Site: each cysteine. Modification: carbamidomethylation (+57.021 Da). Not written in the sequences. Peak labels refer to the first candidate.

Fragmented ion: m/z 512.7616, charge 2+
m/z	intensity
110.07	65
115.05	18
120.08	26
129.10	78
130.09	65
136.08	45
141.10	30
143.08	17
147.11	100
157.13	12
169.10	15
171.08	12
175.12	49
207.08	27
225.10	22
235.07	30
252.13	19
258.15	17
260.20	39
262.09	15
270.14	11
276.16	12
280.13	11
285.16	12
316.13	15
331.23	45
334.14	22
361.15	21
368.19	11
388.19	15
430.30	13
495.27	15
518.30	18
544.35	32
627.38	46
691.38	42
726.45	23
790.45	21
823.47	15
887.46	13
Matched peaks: 147.11 = y1 +K | 260.20 = y2 +L | 331.23 = y3 +A | 430.30 = y4 +V | 544.35 = y5 +N | 691.38 = y6 +M(+15.99) | 790.45 = y7 +V | 235.07 = b2 +M(+15.99)S | 334.14 = b3 +V | 129.10 = y1-H2O | 130.09 = y1-NH3 | 627.38 = y6-CH4SO | 726.45 = y7-CH4SO | 171.08 = b2-CH4SO | 270.14 = b3-CH4SO | 316.13 = b3-H2O | 207.08 = a2 | 262.09 = int M(+15.99)N | 285.16 = int NVA | 361.15 = int VM(+15.99)N
Possible peptides: {"M(+15.99)SVM(+15.99)NVALK": "99%"}
PTMs: oxidation on M1 and oxidation on M4; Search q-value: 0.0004; Precursor neutral mass: 1023.509 Da

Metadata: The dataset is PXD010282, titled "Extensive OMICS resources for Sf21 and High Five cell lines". Species listed for the study: Spodoptera frugiperda and Trichoplusia ni. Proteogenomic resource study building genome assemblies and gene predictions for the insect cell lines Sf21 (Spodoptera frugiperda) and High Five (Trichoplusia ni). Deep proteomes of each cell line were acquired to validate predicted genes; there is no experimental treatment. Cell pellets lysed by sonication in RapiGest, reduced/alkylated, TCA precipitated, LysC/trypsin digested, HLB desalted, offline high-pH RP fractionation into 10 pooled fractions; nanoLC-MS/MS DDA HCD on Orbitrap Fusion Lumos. Conditions of this sample: strain: Sf21; material: cells; extract: tryptic peptides, high pH reversed-phase prefractionated; method: MaxQuant Andromeda peak list, HCD FTMS. Protease used: trypsin. Peaks come from MaxQuant's processed lists, in which most multiply charged fragments are given as 1+.